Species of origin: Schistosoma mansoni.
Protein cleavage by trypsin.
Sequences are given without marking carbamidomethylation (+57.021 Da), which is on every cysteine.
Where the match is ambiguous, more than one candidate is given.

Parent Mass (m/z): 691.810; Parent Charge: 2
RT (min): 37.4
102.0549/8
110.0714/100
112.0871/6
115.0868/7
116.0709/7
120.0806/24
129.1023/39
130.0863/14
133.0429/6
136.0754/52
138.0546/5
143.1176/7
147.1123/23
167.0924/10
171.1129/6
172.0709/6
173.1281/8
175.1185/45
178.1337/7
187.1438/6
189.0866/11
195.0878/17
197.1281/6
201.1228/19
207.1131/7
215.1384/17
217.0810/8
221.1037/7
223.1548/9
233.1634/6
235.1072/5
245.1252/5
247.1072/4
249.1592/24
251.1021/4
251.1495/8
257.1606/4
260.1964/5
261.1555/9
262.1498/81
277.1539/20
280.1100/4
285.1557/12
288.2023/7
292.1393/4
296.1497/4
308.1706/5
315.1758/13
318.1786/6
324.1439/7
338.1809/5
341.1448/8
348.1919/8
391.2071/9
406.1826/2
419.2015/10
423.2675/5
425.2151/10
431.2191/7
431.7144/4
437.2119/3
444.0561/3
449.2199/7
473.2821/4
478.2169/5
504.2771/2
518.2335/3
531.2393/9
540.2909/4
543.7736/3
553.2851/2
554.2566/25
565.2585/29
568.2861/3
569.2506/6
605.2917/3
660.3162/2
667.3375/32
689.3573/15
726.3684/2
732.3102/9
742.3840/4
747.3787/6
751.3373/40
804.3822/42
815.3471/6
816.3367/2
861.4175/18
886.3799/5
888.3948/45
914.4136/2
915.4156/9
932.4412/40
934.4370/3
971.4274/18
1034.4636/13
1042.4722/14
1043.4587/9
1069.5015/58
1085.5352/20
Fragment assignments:
m/z 175.1185: y1
m/z 262.1498: y2
m/z 565.2585: y5
m/z 751.3373: y6
m/z 888.3948: y7
m/z 277.1539: b2
m/z 348.1919: b3
m/z 245.1252: y2-NH3
m/z 971.4274: y8-CH4SO
m/z 1042.4722: y9-CH4SO
m/z 568.2861: b5-CH4SO
m/z 249.1592: a2
m/z 110.0714: H immonium
m/z 112.0871: R-NH3 immonium
m/z 136.0754: Y immonium
Best hit: IYAM(+15.99)HWSTDSR (0.99)
Elemental formula: C60H87N17O19S
Backbone bonds with an ion: 7 of 10
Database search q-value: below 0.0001
Neutral mass: 1381.605 Da
Stretches of unproven order: I1-Y2, S7-D9